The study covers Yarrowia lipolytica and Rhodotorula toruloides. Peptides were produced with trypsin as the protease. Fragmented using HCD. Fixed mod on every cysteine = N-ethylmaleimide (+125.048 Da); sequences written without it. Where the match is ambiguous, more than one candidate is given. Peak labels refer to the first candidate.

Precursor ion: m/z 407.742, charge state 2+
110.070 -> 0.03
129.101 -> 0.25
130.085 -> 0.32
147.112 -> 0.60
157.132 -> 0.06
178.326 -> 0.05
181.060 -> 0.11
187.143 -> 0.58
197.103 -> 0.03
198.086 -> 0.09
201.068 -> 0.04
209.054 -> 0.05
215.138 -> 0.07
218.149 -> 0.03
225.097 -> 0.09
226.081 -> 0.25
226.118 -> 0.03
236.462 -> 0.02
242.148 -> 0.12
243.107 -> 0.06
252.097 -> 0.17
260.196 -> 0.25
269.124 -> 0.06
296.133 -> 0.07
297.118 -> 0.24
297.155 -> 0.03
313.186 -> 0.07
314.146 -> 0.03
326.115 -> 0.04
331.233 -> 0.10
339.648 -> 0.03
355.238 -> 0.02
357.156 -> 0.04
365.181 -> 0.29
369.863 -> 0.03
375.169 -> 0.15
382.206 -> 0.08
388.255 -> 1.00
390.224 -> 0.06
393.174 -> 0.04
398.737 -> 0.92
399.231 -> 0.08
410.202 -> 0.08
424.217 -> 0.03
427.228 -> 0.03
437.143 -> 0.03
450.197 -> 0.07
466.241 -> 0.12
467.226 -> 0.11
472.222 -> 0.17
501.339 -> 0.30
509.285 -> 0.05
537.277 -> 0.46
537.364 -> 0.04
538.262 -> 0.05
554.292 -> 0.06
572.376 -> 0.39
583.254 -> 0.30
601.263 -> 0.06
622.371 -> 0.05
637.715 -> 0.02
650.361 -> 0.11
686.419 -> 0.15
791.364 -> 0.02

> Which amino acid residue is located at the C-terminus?
Lysine (K)

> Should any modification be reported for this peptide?
None.

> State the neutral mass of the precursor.
First m/z − 1.00728, then × 2: 813.469 Da.

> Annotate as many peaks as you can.
y1 +K 147.11 | y2 +I 260.20 | y3 +A 331.23 | y4 +G 388.26 | y5 +L 501.34 | y6 +A 572.38 | y7 +N 686.42 | b2 +QN 243.11 | b3 +A 314.15 | b4 +L 427.23 | y1-H2O 129.10 | y1-NH3 130.09 | b2-H2O 225.10 | b2-NH3 226.08 | b3-H2O 296.13 | b3-NH3 297.12 | b4-NH3 410.20 | b5-H2O 466.24 | b5-NH3 467.23 | b6-H2O 537.28 | b6-NH3 538.26 | b7-H2O 650.36 | prec-H2O++ 398.74 | prec-NH3++ 399.23 | internal ALG 242.15 | internal ALGA 313.19

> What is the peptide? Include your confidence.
{"QNALGAIK": 0.99}